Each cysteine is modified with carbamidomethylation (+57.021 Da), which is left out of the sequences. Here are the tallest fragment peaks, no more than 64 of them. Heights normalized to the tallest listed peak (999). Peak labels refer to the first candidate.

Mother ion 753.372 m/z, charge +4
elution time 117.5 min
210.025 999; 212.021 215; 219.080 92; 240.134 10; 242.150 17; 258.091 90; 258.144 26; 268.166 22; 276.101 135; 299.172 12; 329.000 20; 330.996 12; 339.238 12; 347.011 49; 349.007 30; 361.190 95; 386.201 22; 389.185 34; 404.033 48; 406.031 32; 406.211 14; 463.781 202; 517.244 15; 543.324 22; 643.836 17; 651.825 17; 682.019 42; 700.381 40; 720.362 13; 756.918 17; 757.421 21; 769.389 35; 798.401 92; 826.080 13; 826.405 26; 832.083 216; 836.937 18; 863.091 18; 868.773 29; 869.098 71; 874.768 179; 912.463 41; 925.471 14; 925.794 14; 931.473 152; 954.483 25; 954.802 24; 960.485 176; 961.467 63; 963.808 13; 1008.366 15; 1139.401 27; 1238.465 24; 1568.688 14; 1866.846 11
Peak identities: 219.080 -> b2+ | 240.134 -> internal SGL-H2O | 242.150 -> internal LQ | 258.091 -> b3-H2O+ | 258.144 -> internal SGL | 268.166 -> internal PLG | 276.101 -> b3+ | 299.172 -> internal GLQ | 361.190 -> a4+ | 386.201 -> internal SGLQ | 389.185 -> b4+ | 463.781 -> y8++ | 517.244 -> b5+ | 543.324 -> y5+ | 643.836 -> y11++ | 682.019 -> y17+++ | 700.381 -> y12++ | 720.362 -> y18+++ | 756.918 -> y13++ | 757.421 -> y13++ iso1 | 769.389 -> y19+++ | 798.401 -> y20+++ | 832.083 -> y21+++ | 836.937 -> y14++ | 874.768 -> y22+++ | 912.463 -> y23+++ | 931.473 -> y24+++ | 960.485 -> y25+++
Likeliest peptide: MSGLQTSFDRNTCILMNDQRVPLGTR
Confidence in the match: 99%
Competing matches: -
Modifications: only the fixed ones; Chemical formula: C124H208N40O41S3; Share of listed intensity explained: 50%; Protein match: Ribosomal protein L14, putative (LtaPh_3437500, A0A640KRQ9); Taxon: Leishmania tarentolae; Measured neutral mass: 3009.459 Da; Residues the ladder does not order: R10-T12, M16-D18, Q19-V21, P22-R26

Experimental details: Species listed for the study: Leishmania tarentolae and Trypanosoma cruzi cruzi. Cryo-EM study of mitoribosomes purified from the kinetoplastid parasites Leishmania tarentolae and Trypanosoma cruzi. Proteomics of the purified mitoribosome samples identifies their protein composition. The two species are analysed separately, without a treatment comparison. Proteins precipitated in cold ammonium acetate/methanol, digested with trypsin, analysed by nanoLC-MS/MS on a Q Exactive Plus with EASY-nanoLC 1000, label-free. Protease: trypsin. Fragmentation | HCD.